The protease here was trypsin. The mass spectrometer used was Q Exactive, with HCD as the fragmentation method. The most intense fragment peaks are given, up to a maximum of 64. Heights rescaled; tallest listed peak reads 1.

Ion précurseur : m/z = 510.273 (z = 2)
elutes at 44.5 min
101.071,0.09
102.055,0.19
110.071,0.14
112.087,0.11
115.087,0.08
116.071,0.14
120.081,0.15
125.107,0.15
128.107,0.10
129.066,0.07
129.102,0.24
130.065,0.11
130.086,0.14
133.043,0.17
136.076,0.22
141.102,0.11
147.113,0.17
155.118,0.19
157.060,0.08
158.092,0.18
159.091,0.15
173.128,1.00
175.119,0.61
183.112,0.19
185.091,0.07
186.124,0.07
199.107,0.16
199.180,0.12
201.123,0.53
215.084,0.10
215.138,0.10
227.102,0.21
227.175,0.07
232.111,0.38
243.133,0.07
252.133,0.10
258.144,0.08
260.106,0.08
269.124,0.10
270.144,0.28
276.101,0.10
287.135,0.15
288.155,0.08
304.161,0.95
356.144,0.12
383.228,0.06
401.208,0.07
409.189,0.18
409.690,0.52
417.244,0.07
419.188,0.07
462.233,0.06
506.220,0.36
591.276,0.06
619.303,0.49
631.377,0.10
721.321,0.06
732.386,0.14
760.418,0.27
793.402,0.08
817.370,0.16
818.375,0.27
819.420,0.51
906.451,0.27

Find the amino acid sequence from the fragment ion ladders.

With a charge of 2+, the precursor at m/z 510.273 amounts to 1018.531 Da as a neutral molecule.

The y series is read from the C-terminus and starts from water plus a proton (19.018):
y1 175.119: +156.101 = R
y2 304.161: +129.042 = E
y3 419.188: +115.027 = D
y4 506.220: +87.032 = S
y5 619.303: +113.083 = L/I
y6 732.386: +113.083 = L/I
y7 819.420: +87.034 = S
y8 906.451: +87.031 = S
Gap between the last y ion and the whole peptide (MH+): 113.09 = L/I

The b series goes from the N-terminus, and its starting value is a proton (1.007):
b2 201.123: +200.116 = a gap (could be L/I + S, or T + V, in either order)
b3 288.155: +87.032 = S

The matched peptide reads LSSLLSDER and has a calculated mass of 1018.529 Da. Telling L from I takes more than these masses.

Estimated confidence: 99%
Fragment ions: a2 at 173.128, y2 at 304.161, y1 at 175.119, b2 at 201.123, y7 at 819.420, y5 at 619.303, y4 at 506.220, b3-H2O at 270.144, y8 at 906.451, b2-H2O at 183.112, imm. E at 102.055, y1-NH3 at 158.092, y2-NH3 at 287.135, y6 at 732.386, LL-CO internal at 199.180, imm. R-NH3 at 112.087, b3 at 288.155, y7-H2O(2+) at 401.208, LL internal at 227.175, y3 at 419.188, b4-H2O at 383.228